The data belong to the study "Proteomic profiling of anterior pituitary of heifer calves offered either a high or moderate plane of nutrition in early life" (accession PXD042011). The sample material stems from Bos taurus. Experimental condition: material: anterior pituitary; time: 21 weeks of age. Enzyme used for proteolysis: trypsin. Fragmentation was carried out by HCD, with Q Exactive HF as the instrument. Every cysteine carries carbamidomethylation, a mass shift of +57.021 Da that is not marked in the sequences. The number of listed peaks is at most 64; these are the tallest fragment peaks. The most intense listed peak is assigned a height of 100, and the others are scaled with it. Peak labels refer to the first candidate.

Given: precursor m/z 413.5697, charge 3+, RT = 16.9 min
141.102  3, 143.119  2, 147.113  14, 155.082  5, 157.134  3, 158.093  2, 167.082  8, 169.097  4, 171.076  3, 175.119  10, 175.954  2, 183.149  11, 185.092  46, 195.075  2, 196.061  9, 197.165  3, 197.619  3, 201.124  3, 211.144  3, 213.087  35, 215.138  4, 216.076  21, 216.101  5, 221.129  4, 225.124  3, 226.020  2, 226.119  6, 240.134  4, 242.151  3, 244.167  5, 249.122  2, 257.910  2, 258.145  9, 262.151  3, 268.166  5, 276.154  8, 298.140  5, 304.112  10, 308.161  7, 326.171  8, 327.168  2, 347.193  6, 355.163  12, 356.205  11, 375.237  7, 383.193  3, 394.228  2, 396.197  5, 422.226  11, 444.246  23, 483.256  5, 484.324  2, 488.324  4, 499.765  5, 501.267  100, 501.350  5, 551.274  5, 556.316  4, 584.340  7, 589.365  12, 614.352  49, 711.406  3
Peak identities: 589.365 -> y5; 422.226 -> b4; 175.119 -> y1; 584.340 -> y10²⁺; 375.237 -> y3; 551.274 -> b5; 488.324 -> y4; 262.151 -> y2; 158.093 -> y1-NH3
Suggested sequence: ARGHEVTLISR 0.90
Precursor error: -1.5 ppm
Intensity explained: 11%
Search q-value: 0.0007
Protein: Epimerase family protein SDR39U1 (SDR39U1, Q17QH8)
Residues: 22-32
Order taken from the database: R2-H4